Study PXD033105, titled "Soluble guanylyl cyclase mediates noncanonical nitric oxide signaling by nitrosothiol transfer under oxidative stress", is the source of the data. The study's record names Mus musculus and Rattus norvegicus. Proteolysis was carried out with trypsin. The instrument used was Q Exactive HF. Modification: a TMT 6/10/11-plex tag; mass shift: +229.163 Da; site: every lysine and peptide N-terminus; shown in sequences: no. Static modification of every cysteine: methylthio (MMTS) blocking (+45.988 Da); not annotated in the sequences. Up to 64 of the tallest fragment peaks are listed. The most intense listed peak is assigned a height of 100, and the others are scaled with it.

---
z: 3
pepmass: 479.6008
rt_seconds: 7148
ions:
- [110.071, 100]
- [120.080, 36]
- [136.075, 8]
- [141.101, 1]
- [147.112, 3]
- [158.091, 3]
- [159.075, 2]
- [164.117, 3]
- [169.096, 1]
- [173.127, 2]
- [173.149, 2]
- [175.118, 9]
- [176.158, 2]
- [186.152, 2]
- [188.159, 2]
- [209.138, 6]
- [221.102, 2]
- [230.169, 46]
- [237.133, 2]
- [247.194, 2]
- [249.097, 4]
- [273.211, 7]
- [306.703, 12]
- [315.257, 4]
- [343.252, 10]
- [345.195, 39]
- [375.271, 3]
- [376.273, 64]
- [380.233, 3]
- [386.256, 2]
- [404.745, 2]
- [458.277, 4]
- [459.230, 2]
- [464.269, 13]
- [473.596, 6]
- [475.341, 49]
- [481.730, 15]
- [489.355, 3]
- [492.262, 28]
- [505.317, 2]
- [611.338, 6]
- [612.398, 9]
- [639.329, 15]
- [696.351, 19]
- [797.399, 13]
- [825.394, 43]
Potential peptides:
1. DFFGEHVK (very high)
Chemical formula: C62[13C]8H103N13[15N]2O17
Calculated monoisotopic mass: 1435.7865 Da
Precursor mass error: -4.2 ppm
Matched intensity: 85%
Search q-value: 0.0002
Observed mass: 1435.781 Da
Residues the ladder does not order: none
Ions assigned: 376.273 y1, 475.341 y2, 612.398 y3, 306.703 y3++, 345.195 b1, 492.262 b2, 639.329 b3, 696.351 b4, 825.394 b5, 481.730 b6++, 464.269 a2, 611.338 a3, 797.399 a5, 473.596 prec-H2O+++, 209.138 int(HV-CO), 237.133 int(HV), 110.071 H immonium, 120.080 F immonium, 230.169 tag ion